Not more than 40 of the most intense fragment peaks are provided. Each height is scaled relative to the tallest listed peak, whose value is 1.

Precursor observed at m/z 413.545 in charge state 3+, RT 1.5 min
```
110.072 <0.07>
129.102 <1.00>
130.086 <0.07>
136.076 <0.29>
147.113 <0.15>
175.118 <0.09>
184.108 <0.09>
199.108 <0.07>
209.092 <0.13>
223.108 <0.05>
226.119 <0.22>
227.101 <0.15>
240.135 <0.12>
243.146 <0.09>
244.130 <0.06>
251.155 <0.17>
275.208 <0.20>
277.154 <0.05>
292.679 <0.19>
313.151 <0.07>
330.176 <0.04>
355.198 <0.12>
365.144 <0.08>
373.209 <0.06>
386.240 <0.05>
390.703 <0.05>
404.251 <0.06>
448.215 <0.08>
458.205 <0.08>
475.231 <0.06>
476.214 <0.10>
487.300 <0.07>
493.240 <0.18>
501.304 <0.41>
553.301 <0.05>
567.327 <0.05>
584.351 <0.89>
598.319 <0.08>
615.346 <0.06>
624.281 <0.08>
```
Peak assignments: [(147.113, "y1"), (275.208, "y2"), (404.251, "y3"), (501.304, "y4"), (251.155, "y4²⁺"), (615.346, "y5"), (243.146, "b2"), (330.176, "b3"), (493.240, "b4"), (624.281, "b5"), (129.102, "y1-H2O"), (130.086, "y1-NH3"), (386.240, "y3-H2O"), (598.319, "y5-NH3"), (226.119, "b2-NH3"), (313.151, "b3-NH3"), (475.231, "b4-H2O"), (476.214, "b4-NH3"), (355.198, "internal PEK"), (365.144, "internal NSY"), (136.076, "imm. Y")]
First choice: KNSYMNPEKK 0.99
Mods: none; Elemental formula: C53H87N15O17S; Intensity explained: 60%; Taxon: Homo sapiens; Neutral mass: 1237.613 Da; Residues whose order the peaks leave open: K1-N2

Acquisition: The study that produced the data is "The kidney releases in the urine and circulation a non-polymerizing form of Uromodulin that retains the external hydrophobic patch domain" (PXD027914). The sample was obtained from Homo sapiens. Sample details: material: urine; method: Orbitrap Exploris 480, FAIMS 3 compensation voltages, 180 min gradient. Digestion of the proteins employed trypsin. Fragmentation was carried out by HCD.